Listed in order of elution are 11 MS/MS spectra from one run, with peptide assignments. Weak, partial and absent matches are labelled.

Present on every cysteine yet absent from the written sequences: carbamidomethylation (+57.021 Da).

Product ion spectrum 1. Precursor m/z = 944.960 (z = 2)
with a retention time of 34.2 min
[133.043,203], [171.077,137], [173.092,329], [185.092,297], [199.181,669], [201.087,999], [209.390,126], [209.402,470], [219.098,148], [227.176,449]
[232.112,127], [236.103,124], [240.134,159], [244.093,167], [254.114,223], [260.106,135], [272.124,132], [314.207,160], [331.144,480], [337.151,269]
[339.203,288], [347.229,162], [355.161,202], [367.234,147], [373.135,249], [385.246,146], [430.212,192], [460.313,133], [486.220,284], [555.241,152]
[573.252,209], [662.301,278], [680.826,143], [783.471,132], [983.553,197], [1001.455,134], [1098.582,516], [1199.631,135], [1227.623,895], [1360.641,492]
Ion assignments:
y13+: 1360.641
b3+: 331.144
immonium C(cam): 133.043
b4+: 430.212
y13++: 680.826
Proposed sequence: GICVVPGSGFGQRPGTYH
Reliability: 60%
Lower-ranked matches: none in contention

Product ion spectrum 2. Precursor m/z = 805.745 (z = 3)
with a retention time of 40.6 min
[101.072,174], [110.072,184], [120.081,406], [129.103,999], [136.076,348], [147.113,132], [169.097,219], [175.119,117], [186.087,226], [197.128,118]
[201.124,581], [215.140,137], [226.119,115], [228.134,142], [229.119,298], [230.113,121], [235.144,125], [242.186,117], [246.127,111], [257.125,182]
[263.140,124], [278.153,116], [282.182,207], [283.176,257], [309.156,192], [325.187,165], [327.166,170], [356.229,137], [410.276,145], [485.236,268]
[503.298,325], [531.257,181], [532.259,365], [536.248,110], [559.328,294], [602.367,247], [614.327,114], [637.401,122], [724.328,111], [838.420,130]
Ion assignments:
y1-H2O+: 129.103
a2+: 201.124
b2+: 229.119
b5+: 485.236
y1+: 147.113
y17++: 838.420
y7+: 724.328
y5+: 536.248
Proposed sequence: DIANAIAAPGKGILAADESTGTCAK
Reliability: 90%
Lower-ranked matches: none in contention
Chemical formula: C101H171N29O37S | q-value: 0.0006 | From protein: Fructose-bisphosphate aldolase (A0A1I8GQU2) | Residues: 18-42 | Protein's organism: Macrostomum lignano | Order taken from the database: D1-I2, A3-A5, I6-A8, P9-E18, S19-T20, G21-A24

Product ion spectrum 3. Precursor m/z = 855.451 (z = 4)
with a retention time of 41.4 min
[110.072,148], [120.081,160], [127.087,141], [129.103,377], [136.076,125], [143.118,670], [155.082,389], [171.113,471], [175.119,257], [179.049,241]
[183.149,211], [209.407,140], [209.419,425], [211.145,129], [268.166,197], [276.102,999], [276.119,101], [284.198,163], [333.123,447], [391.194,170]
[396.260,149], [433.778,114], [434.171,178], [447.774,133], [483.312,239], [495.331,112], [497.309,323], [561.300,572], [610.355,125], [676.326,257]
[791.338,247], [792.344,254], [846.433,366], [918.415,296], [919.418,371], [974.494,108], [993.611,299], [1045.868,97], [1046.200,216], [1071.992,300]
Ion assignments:
a2+: 143.118
y5+: 561.300
b2+: 171.113
y8+: 846.433
y20++: 1071.992
y1+: 175.119
y6+: 676.326
y30+++ isotope: 1046.200
int(IPG): 268.166
y3+: 391.194
b3+: 284.198
int(PGIK): 396.260
immonium H: 110.072
int(PGIKVD): 610.355
int(PGIKV): 495.331
y9+: 974.494
y30+++: 1045.868
Proposed sequence: GIIPGIKVDKGVVPLAGSHDECTTQGLDGLSER
Reliability: 90%
Lower-ranked matches: none in contention
Chemical formula: C146H244N42O50S | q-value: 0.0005 | From protein: Fructose-bisphosphate aldolase (A0A1I8GQU2) | Residues: 102-134 | Protein's organism: Macrostomum lignano | Order taken from the database: G1-I2, P4-V13, P14-T24, G26-L27, G29-L30, S31-E32

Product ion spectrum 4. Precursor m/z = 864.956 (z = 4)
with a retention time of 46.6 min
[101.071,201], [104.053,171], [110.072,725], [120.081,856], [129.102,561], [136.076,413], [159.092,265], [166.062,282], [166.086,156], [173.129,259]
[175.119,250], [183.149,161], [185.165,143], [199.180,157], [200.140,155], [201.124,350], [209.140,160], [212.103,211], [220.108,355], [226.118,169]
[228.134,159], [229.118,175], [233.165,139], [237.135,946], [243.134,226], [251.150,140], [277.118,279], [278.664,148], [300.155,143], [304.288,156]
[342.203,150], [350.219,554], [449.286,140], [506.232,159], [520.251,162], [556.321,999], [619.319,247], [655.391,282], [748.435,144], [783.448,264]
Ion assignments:
y5+: 556.321
b2+: 237.135
immonium F: 120.081
immonium H: 110.072
b3+: 350.219
immonium Y: 136.076
int(IS): 201.124
y6+: 655.391
y7+: 783.448
int(IS-CO): 173.129
y1+: 175.119
int(PN): 212.103
immonium Q: 101.071
int(ID): 229.118
immonium M: 104.053
a2+: 209.140
int(QV): 228.134
int(QV-CO): 200.140
int(IDI): 342.203
y5++: 278.664
b7+: 748.435
int(AID): 300.155
int(HL): 251.150
b4+: 449.286
Proposed sequence: VHLVAIDIFTNKKYEDISPSSANMQVPNVAR
Reliability: 90%
Lower-ranked matches: none in contention
Chemical formula: C153H246N42O47S | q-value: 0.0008 | From protein: Eukaryotic translation initiation factor 5A (A0A1I8HX51) | Residues: 60-90 | Protein's organism: Macrostomum lignano | Order taken from the database: V1-H2, A5-D7, I8-M24, P27-A30

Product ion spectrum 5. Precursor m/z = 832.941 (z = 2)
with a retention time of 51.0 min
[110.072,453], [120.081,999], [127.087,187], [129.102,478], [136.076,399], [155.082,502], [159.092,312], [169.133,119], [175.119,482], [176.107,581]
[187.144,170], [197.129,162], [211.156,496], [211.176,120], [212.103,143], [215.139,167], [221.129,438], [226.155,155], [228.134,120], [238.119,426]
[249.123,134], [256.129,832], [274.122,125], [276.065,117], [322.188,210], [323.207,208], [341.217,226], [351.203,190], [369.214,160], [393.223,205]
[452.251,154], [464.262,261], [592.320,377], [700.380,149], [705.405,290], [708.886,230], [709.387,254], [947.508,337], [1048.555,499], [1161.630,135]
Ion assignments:
immonium F: 120.081
int(TPG): 256.129
y9+: 1048.555
y1+: 175.119
a2+: 221.129
int(TPG-H2O): 238.119
y5+: 592.320
y8+: 947.508
y6+: 705.405
y4+: 464.262
y13++ isotope: 709.387
y13++: 708.886
y2+: 322.188
y3+: 393.223
int(PGTL): 369.214
y10+: 1161.630
b2+: 249.123
Proposed sequence: FTPGTLTNQIQAAFR
Reliability: 99%
Lower-ranked matches: none in contention
Chemical formula: C75H117N21O22 | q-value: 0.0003 | Order taken from the database: F1-T2, P3-T5, N8-Q9

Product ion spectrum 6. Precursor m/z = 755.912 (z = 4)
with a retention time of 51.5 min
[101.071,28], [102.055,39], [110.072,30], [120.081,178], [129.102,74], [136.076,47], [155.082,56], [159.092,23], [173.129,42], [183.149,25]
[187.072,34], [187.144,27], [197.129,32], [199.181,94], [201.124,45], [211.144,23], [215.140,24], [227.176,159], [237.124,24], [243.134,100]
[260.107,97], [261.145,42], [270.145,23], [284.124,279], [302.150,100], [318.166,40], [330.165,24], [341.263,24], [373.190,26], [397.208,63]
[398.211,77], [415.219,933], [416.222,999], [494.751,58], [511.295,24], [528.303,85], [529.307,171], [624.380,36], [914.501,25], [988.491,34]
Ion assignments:
b7-NH3++: 416.222
immonium F: 120.081
b2+: 260.107
y1-H2O+: 129.102
y9++: 494.751
immonium E: 102.055
y9+: 988.491
immonium Q: 101.071
b3+: 373.190
int(DTI): 330.165
Proposed sequence: MQIFVKTLTGKTITLEVEPSDTIDNVK
Reliability: 60%
Lower-ranked matches: none in contention

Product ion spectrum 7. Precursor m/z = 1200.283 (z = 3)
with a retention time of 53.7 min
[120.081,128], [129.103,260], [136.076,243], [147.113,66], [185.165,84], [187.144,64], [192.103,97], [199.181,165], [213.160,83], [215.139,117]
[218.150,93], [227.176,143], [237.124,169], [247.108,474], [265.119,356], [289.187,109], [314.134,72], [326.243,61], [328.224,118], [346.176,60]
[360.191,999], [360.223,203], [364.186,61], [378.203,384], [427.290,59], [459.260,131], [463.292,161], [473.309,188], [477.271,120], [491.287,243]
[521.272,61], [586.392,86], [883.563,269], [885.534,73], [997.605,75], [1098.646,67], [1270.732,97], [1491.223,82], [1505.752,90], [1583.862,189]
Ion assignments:
b3-H2O+: 360.191
b2-H2O+: 247.108
b3+: 378.203
b2+: 265.119
y9+: 883.563
y1-H2O+: 129.103
immonium Y: 136.076
b4+: 491.287
y4+: 360.223
y16+: 1583.862
y5+: 473.309
a2+: 237.124
int(II-CO): 199.181
a4+: 463.292
int(II): 227.176
immonium F: 120.081
int(TII): 328.224
int(TI): 215.139
y3+: 289.187
y13+: 1270.732
y2+: 218.150
y6+: 586.392
int(IV-CO): 185.165
int(IV): 213.160
y10+: 997.605
int(PTD): 314.134
y11+: 1098.646
y1+: 147.113
int(TI-CO): 187.144
int(IIV): 326.243
int(KTYQ): 521.272
int(TIIV): 427.290
Proposed sequence: YTIIVADTGDFDAIKTYQPTDATTNPSLILAAAK
Reliability: 90%
Lower-ranked matches: none in contention
Chemical formula: C162H256N38O54 | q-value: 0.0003 | Order taken from the database: Y1-T2, V5-Q18, P19-D21, A22-T23, P26-L28

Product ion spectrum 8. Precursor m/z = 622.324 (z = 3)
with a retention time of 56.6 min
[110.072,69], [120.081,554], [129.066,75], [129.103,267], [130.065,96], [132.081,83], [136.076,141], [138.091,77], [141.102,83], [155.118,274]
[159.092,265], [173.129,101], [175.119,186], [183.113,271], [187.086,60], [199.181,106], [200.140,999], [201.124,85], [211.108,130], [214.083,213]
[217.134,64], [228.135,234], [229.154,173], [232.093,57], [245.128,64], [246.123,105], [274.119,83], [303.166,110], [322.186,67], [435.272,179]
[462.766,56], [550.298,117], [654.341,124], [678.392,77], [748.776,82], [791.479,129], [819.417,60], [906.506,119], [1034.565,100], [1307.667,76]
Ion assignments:
a2+: 200.140
immonium F: 120.081
int(LS-H2O): 183.113
immonium W: 159.092
b2+: 228.135
int(SSG-H2O): 214.083
y1+: 175.119
y3+: 435.272
b2-NH3+: 211.108
y6+: 791.479
y10++: 654.341
y7+: 906.506
y4+: 550.298
int(SW-CO): 246.123
int(LS-CO): 173.129
y8+: 1034.565
int(LS): 201.124
int(SW): 274.119
y5+: 678.392
y10+: 1307.667
y2+: 322.186
y14++: 819.417
int(SSG): 232.093
Proposed sequence: NLSSGVSWQDLKDLFR
Reliability: 99%
Lower-ranked matches: none in contention
Chemical formula: C83H129N23O26 | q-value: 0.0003 | Order taken from the database: N1-L2, S3-V6, S7-W8

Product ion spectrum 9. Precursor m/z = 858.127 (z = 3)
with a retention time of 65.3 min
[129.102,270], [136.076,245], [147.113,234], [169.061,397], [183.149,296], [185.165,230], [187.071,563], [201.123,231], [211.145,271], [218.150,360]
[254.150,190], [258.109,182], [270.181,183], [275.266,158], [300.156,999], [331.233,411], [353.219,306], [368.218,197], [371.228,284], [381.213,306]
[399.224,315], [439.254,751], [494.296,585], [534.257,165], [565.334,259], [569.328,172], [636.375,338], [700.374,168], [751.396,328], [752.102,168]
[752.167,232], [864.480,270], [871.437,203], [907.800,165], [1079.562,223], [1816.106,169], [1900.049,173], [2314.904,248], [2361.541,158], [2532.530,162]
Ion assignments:
b3+: 300.156
int(PLLD): 439.254
y4+: 494.296
b2+: 187.071
y3+: 331.233
b2-H2O+: 169.061
y2+: 218.150
y6+: 636.375
y7+: 751.396
b4+: 399.224
b4-H2O+: 381.213
int(PL-CO): 183.149
a4+: 371.228
int(PL): 211.145
y8+: 864.480
y1-H2O+: 129.102
y5+: 565.334
immonium Y: 136.076
y1+: 147.113
y2-NH3+: 201.123
y10+: 1079.562
b9+: 871.437
int(GLV): 270.181
int(DAA): 258.109
b6+: 569.328
b7+: 700.374
Proposed sequence: EGLVLGMGNPLLDLANTIDAAYLAK
Reliability: 99%
Lower-ranked matches: none in contention
Chemical formula: C115H190N28O36S | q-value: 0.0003 | Order taken from the database: E1-G2, L5-G6, G8-N9, P10-A15, N16-T17

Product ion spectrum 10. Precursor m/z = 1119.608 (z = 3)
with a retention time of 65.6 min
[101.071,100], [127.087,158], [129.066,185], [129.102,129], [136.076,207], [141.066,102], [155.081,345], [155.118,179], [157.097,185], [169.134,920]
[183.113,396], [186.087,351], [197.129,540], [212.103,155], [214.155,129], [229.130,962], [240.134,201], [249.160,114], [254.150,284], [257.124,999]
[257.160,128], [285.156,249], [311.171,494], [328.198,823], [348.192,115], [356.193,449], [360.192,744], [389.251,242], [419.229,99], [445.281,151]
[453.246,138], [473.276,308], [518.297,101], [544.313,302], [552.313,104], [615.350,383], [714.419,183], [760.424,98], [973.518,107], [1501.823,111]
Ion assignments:
a5+: 328.198
b5+: 356.193
b4+: 285.156
y3+: 389.251
immonium Y: 136.076
b2+: 157.097
b6+: 453.246
a2+: 129.102
a4+: 257.160
y9+: 973.518
b7+: 552.313
Proposed sequence: VGAGAPVYLAAVLEYLAAEVLELAGNAARDNKK
Reliability: 60%
Lower-ranked matches: none in contention

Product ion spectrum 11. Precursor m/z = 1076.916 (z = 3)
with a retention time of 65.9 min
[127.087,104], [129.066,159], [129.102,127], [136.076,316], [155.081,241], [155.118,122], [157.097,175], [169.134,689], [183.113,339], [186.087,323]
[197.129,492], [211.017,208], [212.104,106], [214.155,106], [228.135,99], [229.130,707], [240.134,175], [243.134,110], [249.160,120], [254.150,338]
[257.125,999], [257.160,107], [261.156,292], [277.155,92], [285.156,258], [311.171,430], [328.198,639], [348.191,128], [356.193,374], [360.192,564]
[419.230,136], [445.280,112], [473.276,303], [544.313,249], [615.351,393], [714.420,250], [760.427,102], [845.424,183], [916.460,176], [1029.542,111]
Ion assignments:
a5+: 328.198
b5+: 356.193
immonium Y: 136.076
y2+: 261.156
b4+: 285.156
y8+: 845.424
y9+: 916.460
b2+: 157.097
a2+: 129.102
y10+: 1029.542
a4+: 257.160
b3+: 228.135
Proposed sequence: VGAGAPVYLAAVLEYLAAEVLELAGNAARDNK
Reliability: 90%
Lower-ranked matches: none in contention
Chemical formula: C145H234N38O45 | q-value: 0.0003 | Order taken from the database: V1-G2, P6-E22, G25-D30, N31-K32

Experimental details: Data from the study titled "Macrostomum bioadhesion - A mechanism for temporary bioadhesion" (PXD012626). Taxonomy: Macrostomum lignano. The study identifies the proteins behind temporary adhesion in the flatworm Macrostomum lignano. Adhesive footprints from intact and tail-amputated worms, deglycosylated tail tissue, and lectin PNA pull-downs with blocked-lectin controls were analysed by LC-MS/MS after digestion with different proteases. The digest was prepared with trypsin. Instrument: Q Exactive; fragmentation: HCD.